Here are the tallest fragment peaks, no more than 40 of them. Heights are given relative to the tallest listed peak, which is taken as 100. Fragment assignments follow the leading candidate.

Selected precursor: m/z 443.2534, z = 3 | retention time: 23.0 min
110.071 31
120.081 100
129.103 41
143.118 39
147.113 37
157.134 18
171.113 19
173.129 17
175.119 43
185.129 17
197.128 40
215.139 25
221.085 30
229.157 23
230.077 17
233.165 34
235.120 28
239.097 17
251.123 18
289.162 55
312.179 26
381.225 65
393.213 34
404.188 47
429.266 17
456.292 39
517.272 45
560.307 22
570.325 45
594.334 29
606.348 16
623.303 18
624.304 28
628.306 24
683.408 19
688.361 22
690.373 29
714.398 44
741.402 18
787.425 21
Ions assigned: 175.119 -> y1 +R, 289.162 -> y3 +GG, 404.188 -> y4 +D, 517.272 -> y5 +L, 570.325 -> b5, 683.408 -> b6 +L, 628.306 -> y6-NH3, 120.081 -> b2-H2O++, 230.077 -> internal DGG
First choice: KQLEALQLDGGR
Assignment confidence: 90%
Not ruled out: nothing close
Modifications: none; Chemical formula: C56H98N18O19; Calculated mass: 1326.7256 Da; Precursor error: +9.6 ppm; Cleavages seen: 6 of 11; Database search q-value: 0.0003; From protein: Keratin, type II cytoskeletal 7 (KRT7, Q29S21); Organism: Bos taurus; Measured neutral mass: 1326.738 Da; Order taken from the database: K1-A5

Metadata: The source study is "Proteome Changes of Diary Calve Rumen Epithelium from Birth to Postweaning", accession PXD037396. Source species: Bos taurus. Conditions of this sample: strain: Holstein; material: rumen epithelium. Enzyme used for proteolysis: trypsin. How were the spectra acquired? On Q Exactive HF, using HCD.